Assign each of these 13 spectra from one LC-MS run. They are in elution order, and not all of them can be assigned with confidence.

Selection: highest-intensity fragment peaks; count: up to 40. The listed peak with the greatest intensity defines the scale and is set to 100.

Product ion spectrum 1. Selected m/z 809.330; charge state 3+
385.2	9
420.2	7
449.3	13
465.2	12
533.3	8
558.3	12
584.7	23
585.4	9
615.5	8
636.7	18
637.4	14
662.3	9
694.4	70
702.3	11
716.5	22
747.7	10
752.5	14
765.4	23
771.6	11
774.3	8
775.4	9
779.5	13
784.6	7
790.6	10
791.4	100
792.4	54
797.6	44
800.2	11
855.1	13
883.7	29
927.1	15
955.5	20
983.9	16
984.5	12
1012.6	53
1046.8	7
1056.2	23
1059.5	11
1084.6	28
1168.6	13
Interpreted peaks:
558.3: y7
615.5: y8
716.5: y19^2
855.1: y22^2
883.7: y23^2
927.1: y24^2
955.5: y25^2
637.4: y25^3
983.9: y26^2
1012.6: y27^2
1056.2: y28^2
1084.6: y29^2
752.5: y30^3
771.6: y31^3
790.6: y32^3
775.4: b12
385.2: b6-H2O
797.6: y20^2 or b22-NH3^2
Suggested sequence: GGGSGSGGGSGGGYGGGSGSRGGSGGSHGGGSG [probable]

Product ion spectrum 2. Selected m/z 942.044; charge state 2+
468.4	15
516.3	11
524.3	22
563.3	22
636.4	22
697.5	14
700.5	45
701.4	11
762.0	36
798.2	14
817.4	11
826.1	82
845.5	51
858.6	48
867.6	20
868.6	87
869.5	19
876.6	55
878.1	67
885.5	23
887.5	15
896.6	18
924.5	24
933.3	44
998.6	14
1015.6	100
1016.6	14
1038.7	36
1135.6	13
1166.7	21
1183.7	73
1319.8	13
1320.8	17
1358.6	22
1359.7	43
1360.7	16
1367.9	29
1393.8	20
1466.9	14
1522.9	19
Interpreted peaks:
700.5: y6
868.6: y8
1038.7: y10
1367.9: y13
1466.9: y14
798.2: y15^2
878.1: y16^2
516.3: b4
845.5: b7
1015.6: b9
1183.7: b11
1393.8: b13
697.5: b13^2
1522.9: b14
762.0: b14^2
826.1: b15^2
876.6: b16^2
885.5: b8-NH3
998.6: b9-NH3
1166.7: y11 or b11-NH3
933.3: prec-H2O^2
701.4: y6 iso1
869.5: y8 iso1
1016.6: b9 iso1
Suggested sequence: KC[+57.0215]KVSNKGLPAPIEKTI [confident]

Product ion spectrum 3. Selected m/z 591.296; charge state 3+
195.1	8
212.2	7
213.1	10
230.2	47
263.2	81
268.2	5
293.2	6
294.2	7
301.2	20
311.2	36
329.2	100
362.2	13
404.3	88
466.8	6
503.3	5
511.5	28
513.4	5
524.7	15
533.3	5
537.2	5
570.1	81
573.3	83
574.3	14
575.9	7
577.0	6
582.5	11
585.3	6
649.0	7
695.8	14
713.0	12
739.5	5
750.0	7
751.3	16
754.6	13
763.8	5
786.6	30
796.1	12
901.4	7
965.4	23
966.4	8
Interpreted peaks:
404.3: y6^2
511.5: y8^2
649.0: y10^2
713.0: y11^2
786.6: y12^2
524.7: y12^3
751.3: b6
965.4: b8
739.5: b12^2
796.1: b13^2
585.3: prec-H2O^3
966.4: b8 iso1
Suggested sequence: SIM[+15.9949]KC[+57.0215]DVDIRKDLY [confident]

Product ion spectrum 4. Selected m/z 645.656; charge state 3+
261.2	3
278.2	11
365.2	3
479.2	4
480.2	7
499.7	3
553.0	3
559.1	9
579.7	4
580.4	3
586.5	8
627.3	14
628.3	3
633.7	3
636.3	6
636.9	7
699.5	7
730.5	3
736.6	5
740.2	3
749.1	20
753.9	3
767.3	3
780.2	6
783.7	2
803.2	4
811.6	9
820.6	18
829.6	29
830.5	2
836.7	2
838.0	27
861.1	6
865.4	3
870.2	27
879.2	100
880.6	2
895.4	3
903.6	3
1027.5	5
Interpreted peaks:
278.2: y2
636.3: y6
838.0: y16^2
261.2: b2
1027.5: b9
736.6: b14^2
829.6: b16^2
879.2: b17^2
820.6: b16-H2O^2
870.2: b17-H2O^2
Suggested sequence: IFPPSDEQLKSGTASVVC[+57.0215] [probable]

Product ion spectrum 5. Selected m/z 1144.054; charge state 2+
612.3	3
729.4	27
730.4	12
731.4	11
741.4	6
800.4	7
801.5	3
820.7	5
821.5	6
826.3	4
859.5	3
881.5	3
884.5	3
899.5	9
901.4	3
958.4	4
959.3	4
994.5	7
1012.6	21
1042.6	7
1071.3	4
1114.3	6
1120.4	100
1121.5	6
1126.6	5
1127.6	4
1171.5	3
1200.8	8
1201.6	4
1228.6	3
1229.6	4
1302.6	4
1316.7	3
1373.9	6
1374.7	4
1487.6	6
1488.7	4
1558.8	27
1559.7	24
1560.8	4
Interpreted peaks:
729.4: y7
800.4: y8
730.4: b7
1042.6: b10
1171.5: b11
1302.6: b12
1487.6: b14
1558.8: b15
1228.6: y12-NH3
1488.7: b14 iso1
1559.7: b15 iso1
Suggested sequence: RNVSTGDVNVEMNAAPGVDLTQ [probable]

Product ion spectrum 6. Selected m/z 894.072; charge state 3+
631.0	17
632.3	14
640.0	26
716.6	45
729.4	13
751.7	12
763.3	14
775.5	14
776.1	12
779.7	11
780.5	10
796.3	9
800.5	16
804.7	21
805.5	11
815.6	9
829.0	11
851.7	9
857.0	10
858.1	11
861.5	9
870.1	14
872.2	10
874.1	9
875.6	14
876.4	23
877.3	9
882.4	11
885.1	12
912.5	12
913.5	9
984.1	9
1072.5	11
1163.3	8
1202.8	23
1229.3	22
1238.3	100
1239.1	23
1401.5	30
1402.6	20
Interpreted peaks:
1401.5: y15
729.4: b7
800.5: b8
640.0: b12^2
775.5: b15^2
1202.8: b25^2
1238.3: b26^2
984.1: b20-H2O^2
1402.6: y15 iso1
Suggested sequence: TKVDTIAADESFPSSSSSSSSSSSAAW with an M+1 precursor [possible]

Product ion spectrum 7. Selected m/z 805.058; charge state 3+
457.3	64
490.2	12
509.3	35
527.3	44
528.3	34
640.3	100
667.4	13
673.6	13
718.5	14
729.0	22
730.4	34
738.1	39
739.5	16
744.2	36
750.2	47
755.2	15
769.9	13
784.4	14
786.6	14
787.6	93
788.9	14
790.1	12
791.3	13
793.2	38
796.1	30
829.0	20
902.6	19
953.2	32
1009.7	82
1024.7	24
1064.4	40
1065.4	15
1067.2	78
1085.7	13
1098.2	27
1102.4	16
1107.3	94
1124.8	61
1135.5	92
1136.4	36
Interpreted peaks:
509.3: y4
457.3: y7^2
793.2: y13^2
1107.3: y19^2
829.0: b15^2
902.6: b16^2
953.2: b17^2
1009.7: b18^2
673.6: b18^3
1067.2: b19^2
1124.8: b20^2
750.2: b20^3
784.4: y13-H2O^2
1098.2: y19-H2O^2
Suggested sequence: TVGNNKTLLDIDN[+0.9840]TRM[+15.9949]TLDDF [possible]; alternatively TVGN[+0.9840]NKTLLDIDNTRM[+15.9949]TLDDF [unlikely]; alternatively TVGNN[+0.9840]KTLLDIDNTRM[+15.9949]TLDDF [unlikely]
Localization is not certain.

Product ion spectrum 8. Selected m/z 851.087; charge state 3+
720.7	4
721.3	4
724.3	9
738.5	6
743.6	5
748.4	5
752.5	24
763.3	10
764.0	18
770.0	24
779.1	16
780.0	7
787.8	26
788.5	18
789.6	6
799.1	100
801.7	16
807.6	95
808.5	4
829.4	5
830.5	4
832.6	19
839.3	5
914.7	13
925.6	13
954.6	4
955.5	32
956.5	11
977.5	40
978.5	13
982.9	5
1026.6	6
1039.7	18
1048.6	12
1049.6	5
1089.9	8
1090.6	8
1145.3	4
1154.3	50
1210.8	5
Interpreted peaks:
724.3: y6
977.5: y9
1048.6: y10
829.4: b8
752.5: b14^2
787.8: b15^2
914.7: b18^2
982.9: b19^2
1039.7: b20^2
1089.9: b21^2
1154.3: b22^2
1210.8: b23^2
779.1: b15-H2O^2
978.5: y9 iso1
1049.6: y10 iso1
Suggested sequence: RNVSTGDVNVEM[+15.9949]NAAPGVDLTQLL plus a sodium ion in place of a proton (+21.982 Da), site not determined [possible]

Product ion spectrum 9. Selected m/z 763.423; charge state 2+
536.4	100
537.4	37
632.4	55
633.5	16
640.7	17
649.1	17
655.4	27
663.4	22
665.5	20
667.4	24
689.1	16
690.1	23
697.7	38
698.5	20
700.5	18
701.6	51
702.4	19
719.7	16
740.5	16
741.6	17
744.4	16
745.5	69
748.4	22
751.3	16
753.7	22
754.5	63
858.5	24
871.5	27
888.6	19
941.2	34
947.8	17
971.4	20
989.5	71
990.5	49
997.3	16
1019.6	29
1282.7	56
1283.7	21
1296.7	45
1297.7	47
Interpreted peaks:
536.4: y5
667.4: y6
700.5: b6
858.5: b8
989.5: b9
1296.7: b12
971.4: b9-H2O
753.7: prec-H2O^2
537.4: y5 iso1
990.5: b9 iso1
Suggested sequence: EDLKITGTMPPLPL with an M+1 precursor [confident]

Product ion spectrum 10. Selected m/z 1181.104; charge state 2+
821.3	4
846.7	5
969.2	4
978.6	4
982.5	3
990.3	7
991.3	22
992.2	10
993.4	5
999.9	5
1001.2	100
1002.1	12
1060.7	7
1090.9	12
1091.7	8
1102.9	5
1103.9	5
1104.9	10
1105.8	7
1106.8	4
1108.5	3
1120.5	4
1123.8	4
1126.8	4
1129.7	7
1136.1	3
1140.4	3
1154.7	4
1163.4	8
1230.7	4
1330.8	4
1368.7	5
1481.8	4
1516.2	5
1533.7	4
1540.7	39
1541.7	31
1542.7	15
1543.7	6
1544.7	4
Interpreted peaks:
1163.4: y12
1533.7: y16
1368.7: b14
1481.8: b15
1330.8: y14-H2O
Suggested sequence: SEIAQSIVANGKGILAADESVGTM [possible]

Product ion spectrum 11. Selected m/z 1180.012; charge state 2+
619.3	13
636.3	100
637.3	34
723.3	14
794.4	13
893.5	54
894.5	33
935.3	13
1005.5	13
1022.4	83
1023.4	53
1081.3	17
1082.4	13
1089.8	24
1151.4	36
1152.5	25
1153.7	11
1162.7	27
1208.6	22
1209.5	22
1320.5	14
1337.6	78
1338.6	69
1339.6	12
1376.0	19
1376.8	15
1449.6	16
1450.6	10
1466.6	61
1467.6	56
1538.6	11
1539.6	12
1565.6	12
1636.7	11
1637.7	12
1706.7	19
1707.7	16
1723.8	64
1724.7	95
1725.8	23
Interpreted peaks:
636.3: y5
935.3: y8
1022.4: y9
1151.4: y10
1337.6: y11
1466.6: y12
1565.6: y13
1636.7: y14
723.3: b6
794.4: b7
893.5: b8
1208.6: b10
1538.6: b13
1723.8: b15
619.3: y5-NH3
1320.5: y11-NH3
1449.6: y12-NH3
1706.7: b15-NH3
1005.5: y9-NH3 or b9-NH3
637.3: y5 iso1
894.5: b8 iso1
1023.4: y9 iso1
1152.5: y10 iso1
1338.6: y11 iso1
1450.6: y12-NH3 iso1
1467.6: y12 iso1
1539.6: b13 iso1
1637.7: y14 iso1
1707.7: b15-NH3 iso1
Suggested sequence: FYPSDIAVEWESNGQPENNY [probable]

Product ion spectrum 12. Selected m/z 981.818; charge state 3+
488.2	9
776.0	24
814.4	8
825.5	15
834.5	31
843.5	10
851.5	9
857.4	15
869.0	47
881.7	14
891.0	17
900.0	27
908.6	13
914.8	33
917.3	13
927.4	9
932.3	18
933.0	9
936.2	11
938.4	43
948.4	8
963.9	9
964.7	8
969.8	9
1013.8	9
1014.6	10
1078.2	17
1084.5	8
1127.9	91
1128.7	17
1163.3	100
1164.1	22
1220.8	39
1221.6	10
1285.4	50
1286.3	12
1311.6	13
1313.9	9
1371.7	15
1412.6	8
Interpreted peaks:
917.3: y9
936.2: b18^2
1078.2: b20^2
1127.9: b21^2
1163.3: b22^2
776.0: b22^3
1220.8: b23^2
814.4: b23^3
1285.4: b24^2
857.4: b24^3
1313.9: b25^2
914.8: b26^3
938.4: b27^3
Suggested sequence: VLEKISGQEVNEAACDIARQVADEGDAL [probable]

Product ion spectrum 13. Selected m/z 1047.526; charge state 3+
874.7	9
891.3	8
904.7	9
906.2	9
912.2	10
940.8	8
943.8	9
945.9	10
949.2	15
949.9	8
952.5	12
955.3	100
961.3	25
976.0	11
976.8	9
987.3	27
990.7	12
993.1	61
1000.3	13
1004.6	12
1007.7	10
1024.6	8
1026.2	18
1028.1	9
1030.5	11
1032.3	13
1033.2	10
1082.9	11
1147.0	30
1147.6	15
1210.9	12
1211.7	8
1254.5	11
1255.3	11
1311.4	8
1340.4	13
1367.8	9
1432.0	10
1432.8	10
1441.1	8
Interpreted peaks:
1032.3: y19^2
1082.9: y20^2
1147.0: y22^2
1210.9: y23^2
1254.5: y24^2
1311.4: y25^2
1441.1: y28^2
891.3: b18^2
940.8: b19^2
1004.6: y9 or b20^2
Suggested sequence: LFSDGNSQGATPAAIEKAVQEAQRAGIEIF + a sodium ion in place of a proton (+21.982 Da) (site open) [possible]

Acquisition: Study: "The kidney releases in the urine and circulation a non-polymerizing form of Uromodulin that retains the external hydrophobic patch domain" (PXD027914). The sample was obtained from Homo sapiens. The digest was prepared with chymotrypsin. The data were collected using CID fragmentation. Fragment tolerance: 0.5 m/z.